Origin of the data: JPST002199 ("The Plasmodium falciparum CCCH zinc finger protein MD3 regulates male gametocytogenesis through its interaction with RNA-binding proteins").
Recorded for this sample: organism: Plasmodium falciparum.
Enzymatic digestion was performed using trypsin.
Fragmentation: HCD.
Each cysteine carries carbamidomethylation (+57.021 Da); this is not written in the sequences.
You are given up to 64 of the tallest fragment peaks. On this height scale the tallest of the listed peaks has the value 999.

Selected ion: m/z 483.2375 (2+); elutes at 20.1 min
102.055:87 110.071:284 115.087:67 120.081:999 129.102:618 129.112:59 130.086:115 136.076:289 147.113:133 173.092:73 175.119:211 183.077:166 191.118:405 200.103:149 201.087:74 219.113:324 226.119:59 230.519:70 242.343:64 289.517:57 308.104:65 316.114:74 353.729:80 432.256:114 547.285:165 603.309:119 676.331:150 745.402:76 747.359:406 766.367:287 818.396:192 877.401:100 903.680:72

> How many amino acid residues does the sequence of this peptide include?
Peptide length = 9 residues.

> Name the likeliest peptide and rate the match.
FAAEDVASR
Match confidence: 99%

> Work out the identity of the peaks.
{"E immonium": 102.055, "F immonium": 120.081, "R immonium": 129.112, "internal-AE-CO": 173.092, "y1": 175.119, "internal-AE-H2O": 183.077, "a2": 191.118, "internal-AE": 201.087, "b2": 219.113, "internal-AED": 316.114, "y4": 432.256, "y5": 547.285, "y6": 676.331, "y7": 747.359, "y8": 818.396}